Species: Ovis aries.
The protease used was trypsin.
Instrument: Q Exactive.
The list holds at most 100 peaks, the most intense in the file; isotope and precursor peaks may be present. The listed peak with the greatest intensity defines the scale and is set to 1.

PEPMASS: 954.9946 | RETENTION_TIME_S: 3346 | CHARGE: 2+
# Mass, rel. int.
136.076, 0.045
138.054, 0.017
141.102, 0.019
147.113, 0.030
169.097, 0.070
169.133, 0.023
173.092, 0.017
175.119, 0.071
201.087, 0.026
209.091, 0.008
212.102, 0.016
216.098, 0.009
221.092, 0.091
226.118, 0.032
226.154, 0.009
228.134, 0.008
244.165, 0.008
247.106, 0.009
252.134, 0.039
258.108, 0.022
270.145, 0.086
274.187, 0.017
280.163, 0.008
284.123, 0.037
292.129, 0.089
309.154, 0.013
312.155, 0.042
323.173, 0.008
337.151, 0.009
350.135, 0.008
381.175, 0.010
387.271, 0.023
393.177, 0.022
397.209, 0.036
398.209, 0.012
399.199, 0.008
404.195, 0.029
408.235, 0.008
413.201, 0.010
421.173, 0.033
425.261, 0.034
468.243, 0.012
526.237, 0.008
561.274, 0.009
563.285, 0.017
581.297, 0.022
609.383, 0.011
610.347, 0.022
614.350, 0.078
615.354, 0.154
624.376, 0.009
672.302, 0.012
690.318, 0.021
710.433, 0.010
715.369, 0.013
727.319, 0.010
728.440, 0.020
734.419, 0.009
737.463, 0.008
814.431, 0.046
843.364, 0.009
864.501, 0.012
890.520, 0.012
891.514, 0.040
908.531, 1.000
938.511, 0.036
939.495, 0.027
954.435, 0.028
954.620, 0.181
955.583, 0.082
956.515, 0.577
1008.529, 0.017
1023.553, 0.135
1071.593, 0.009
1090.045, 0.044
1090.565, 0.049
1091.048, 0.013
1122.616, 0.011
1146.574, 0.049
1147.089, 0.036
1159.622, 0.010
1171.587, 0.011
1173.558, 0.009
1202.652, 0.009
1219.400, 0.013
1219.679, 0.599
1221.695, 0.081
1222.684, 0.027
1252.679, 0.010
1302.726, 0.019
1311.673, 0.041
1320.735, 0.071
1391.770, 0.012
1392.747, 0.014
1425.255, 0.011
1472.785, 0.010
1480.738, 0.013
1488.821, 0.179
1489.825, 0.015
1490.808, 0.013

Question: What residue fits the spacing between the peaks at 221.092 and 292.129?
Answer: Peak-to-peak difference 71.037; matches alanine (A), residue mass 71.037.

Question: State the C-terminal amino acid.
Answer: Arginine [R].

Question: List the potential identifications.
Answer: YGAEPATPVDPTTAIHLR
Match confidence: high

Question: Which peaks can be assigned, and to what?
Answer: 908.531 [y8]; 1219.679 [y11]; 1488.821 [y14]; 1023.553 [y9]; 221.092 [b2]; 292.129 [b3]; 270.145 [int. PAT]; 1320.735 [y12]; 175.119 [y1]; 169.097 [int. PA]; 136.076 [Imm-Y]; 312.155 [int. PVD]; 891.514 [y8-NH3]; 252.134 [int. PAT-H2O]; 425.261 [y3]; 421.173 [b4]; 201.087 [int. AE]; 610.347 [y11²⁺]; 393.177 [a4]; 258.108 [int. GAE]; 581.297 [int. PATPVD]; 690.318 [b7]; 1302.726 [y12-H2O]; 141.102 [int. PA-CO]; 173.092 [int. AT]; 1489.825 [y14 iso1]; 890.520 [y8-H2O]; 1391.770 [y13]; 672.302 [b7-H2O]; 609.383 [y5]; 1122.616 [y10]; 413.201 [int. TPVD]; 710.433 [y6]; 1202.652 [y11-NH3]; 408.235 [y3-NH3]

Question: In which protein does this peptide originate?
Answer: Fatty acid synthase (FASN, A0AC11CTH7), residues 982 to 999; number of other genes with the same peptide: 1.

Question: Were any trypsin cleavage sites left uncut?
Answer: Missed cleavages: none.

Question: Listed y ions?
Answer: y1, y3, y5, y6, y8, y9, y10, y11, y12, y13 and y14.